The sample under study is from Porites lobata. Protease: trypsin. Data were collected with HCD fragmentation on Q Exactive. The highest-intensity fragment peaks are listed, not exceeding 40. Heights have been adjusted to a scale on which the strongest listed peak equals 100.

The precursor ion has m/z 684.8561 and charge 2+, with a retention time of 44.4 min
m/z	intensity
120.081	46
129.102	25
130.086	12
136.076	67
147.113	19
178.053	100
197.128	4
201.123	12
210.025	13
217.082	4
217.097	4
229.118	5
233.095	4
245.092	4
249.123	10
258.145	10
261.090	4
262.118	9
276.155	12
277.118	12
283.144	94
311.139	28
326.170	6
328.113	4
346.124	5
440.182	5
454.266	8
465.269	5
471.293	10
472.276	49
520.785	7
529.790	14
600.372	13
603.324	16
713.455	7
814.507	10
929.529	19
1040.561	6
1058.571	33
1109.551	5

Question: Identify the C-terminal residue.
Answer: That is lysine (K).

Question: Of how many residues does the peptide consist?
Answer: 11 residues in total.

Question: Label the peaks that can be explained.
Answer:
  147.113 y1 +K
  276.155 y2 +E
  472.276 y4 +PV
  600.372 y5 +K
  713.455 y6 +L
  814.507 y7 +T
  929.529 y8 +D
  465.269 y8 2+
  1058.571 y9 +E
  529.790 y9 2+
  603.324 y10 2+ +F
  311.139 b2 +YF
  440.182 b3 +E
  129.102 y1-H2O
  130.086 y1-NH3
  258.145 y2-H2O
  454.266 y4-H2O
  1040.561 y9-H2O
  520.785 y9-H2O 2+
  283.144 a2
  197.128 internal PV
  201.123 internal VE-CO
  217.082 internal DT
  229.118 internal VE
  249.123 internal FE-CO
  277.118 internal FE
  326.170 internal PVE
  328.113 internal EDT-H2O
  346.124 internal EDT
  120.081 F immonium
  136.076 Y immonium

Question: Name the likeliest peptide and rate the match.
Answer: YFEDTLKPVEK
Reliability: 99%

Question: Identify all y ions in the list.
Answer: y1, y2, y4, y5, y6, y7, y8, y9 and y10.

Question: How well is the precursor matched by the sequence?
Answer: Compared with the calculated m/z (684.8559), the error amounts to +0.3 ppm.

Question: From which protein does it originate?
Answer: Heat shock protein 70 (PLOB_00027169, A0ABN8NR40), residues 309 to 319.

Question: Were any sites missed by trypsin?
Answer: No site was missed.